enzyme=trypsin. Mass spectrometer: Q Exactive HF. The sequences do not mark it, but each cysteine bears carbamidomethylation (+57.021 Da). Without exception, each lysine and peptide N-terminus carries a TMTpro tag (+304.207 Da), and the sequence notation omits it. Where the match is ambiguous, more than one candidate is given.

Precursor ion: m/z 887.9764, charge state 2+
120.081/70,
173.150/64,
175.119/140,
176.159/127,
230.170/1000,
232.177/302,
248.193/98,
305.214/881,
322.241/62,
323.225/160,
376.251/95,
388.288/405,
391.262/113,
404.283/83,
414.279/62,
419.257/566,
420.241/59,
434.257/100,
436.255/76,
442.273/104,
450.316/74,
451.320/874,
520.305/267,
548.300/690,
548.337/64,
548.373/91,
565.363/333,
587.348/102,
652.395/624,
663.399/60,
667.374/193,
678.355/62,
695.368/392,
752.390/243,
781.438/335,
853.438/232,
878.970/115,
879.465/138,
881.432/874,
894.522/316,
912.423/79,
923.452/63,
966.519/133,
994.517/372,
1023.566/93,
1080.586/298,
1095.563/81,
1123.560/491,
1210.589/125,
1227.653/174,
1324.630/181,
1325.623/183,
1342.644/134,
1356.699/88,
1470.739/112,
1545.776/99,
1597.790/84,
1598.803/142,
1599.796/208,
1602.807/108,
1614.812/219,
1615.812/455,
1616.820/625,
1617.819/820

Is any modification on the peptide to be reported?
No modifications to list.

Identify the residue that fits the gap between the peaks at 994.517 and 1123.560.
The two peaks differ by 129.043; this matches glutamate (E), residue mass 129.043.

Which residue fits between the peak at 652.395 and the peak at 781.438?
The interval measures 129.043 and matches glutamate (E), residue mass 129.043.

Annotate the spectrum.
451.320 is y1; 565.363 is y2; 652.395 is y3; 781.438 is y4; 894.522 is y5; 1023.566 is y6; 1080.586 is y7; 1227.653 is y8; 1356.699 is y9; 419.257 is b1; 548.300 is b2; 695.368 is b3; 752.390 is b4; 881.432 is b5; 994.517 is b6; 1123.560 is b7; 1210.589 is b8; 1324.630 is b9; 548.337 is y2-NH3; 391.262 is a1; 520.305 is a2; 667.374 is a3; 853.438 is a5; 966.519 is a6; 1095.563 is a7; 878.970 is parent-H2O 2+; 879.465 is parent-NH3 2+; 120.081 is F immonium; 305.214 is whole tag; 1325.623 is b9 isotope

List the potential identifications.
NEFGELESNK, 0.99

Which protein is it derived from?
Protein-glutamine gamma-glutamyltransferase 2 (Tgm2, P21981), residues 318 to 327.

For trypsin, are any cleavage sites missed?
It has none.